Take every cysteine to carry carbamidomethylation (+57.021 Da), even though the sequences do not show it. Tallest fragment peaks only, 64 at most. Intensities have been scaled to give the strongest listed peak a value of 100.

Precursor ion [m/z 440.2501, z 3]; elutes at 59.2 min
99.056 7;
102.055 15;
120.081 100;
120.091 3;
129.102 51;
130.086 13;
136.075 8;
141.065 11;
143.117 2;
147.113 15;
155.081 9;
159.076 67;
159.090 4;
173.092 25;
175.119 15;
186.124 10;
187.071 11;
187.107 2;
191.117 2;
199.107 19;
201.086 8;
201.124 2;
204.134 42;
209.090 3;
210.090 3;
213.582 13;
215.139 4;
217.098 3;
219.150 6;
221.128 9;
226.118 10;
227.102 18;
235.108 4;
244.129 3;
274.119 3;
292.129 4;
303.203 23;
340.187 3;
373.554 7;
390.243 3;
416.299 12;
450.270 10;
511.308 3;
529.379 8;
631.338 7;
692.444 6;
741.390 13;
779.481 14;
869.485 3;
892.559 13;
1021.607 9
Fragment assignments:
175.12,y1
416.30,y3
529.38,y4
692.44,y5
779.48,y6
390.24,y6++
892.56,y7
1021.61,y8
511.31,y8++
373.55,y9+++
201.09,b2
173.09,a2
102.06,imm. E
136.08,imm. Y
Putative peptide: AEPELSYLLKR [secure]
Modifications: none; Molecular formula: C60H99N15O18; Calculated mass: 1317.7293 Da; Mass error: -0.6 ppm; Explained intensity: 22%; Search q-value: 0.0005; Protein match: EF-hand domain-containing protein (DPMN_067769, A0A9D3YXX2); Location: 5-15; Stretches of unproven order: A1-E2, L9-K10

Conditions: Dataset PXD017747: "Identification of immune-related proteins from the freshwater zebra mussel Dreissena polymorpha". Source organism: Dreissena polymorpha. Digestion enzyme: trypsin. For these measurements the instrument was Q Exactive HF.